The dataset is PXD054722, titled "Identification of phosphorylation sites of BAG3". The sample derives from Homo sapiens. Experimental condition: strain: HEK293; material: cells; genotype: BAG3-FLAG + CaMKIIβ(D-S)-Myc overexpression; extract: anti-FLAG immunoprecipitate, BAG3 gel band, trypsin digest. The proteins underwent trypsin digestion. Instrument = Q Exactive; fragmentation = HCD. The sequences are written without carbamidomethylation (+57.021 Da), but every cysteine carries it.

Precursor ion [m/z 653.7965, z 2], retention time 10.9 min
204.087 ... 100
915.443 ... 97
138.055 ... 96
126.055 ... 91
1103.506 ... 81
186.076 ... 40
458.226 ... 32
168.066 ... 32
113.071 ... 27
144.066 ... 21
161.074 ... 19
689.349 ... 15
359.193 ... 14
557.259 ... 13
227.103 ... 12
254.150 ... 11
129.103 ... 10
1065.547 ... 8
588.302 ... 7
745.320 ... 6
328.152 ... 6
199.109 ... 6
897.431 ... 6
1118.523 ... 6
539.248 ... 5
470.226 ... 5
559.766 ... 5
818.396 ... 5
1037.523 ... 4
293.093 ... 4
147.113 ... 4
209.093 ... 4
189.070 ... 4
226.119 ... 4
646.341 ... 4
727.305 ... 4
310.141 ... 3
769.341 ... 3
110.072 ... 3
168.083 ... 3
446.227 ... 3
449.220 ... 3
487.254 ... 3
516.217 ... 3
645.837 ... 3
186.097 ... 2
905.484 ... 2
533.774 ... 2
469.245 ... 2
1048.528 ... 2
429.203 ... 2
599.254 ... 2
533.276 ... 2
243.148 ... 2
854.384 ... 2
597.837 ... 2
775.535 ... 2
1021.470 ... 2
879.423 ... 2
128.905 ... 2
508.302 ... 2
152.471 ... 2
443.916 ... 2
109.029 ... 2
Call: GMPETTQPDK, carrying O-linked sugar of composition HexNAc1 (+203.079 Da) at an undetermined site
Chance of being right: 0.90
Also possible: none found
Precursor neutral mass: 1305.578 Da
What each peak is:
204.087 ... 100 HexNAc oxonium
915.443 ... 97 y8
138.055 ... 96 HexNAc fragment oxonium
126.055 ... 91 ?
1103.506 ... 81 Y0
186.076 ... 40 HexNAc-H2O oxonium
458.226 ... 32 y8++
168.066 ... 32 HexNAc-2H2O oxonium
113.071 ... 27 ?
144.066 ... 21 HexNAc fragment oxonium
161.074 ... 19 a2
689.349 ... 15 y6
359.193 ... 14 y3
557.259 ... 13 int. PETTQ
227.103 ... 12 int. PE
254.150 ... 11 ?
129.103 ... 10 y1-H2O
1065.547 ... 8 ?
588.302 ... 7 y5
745.320 ... 6 b7
328.152 ... 6 int. PET
199.109 ... 6 int. PE-CO
897.431 ... 6 y8-H2O
1118.523 ... 6 ?
539.248 ... 5 ?
470.226 ... 5 y4-NH3
559.766 ... 5 ?
818.396 ... 5 y7
1037.523 ... 4 ?
293.093 ... 4 ?
147.113 ... 4 y1
209.093 ... 4 int. PE-H2O
189.070 ... 4 b2
226.119 ... 4 int. QP
646.341 ... 4 ?
727.305 ... 4 b7-H2O
310.141 ... 3 int. PET-H2O
769.341 ... 3 ?
110.072 ... 3 ?
168.083 ... 3 ?
446.227 ... 3 ?
449.220 ... 3 y8-H2O++
487.254 ... 3 y4
516.217 ... 3 b5
645.837 ... 3 ?
186.097 ... 2 ?
905.484 ... 2 ?
533.774 ... 2 ?
469.245 ... 2 y4-H2O
1048.528 ... 2 ?
429.203 ... 2 int. PETT
599.254 ... 2 b6-H2O
533.276 ... 2 ?
243.148 ... 2 ?
854.384 ... 2 ?
597.837 ... 2 ?
775.535 ... 2 ?
1021.470 ... 2 ?
879.423 ... 2 ?
128.905 ... 2 ?
508.302 ... 2 ?
152.471 ... 2 ?
443.916 ... 2 ?
109.029 ... 2 ?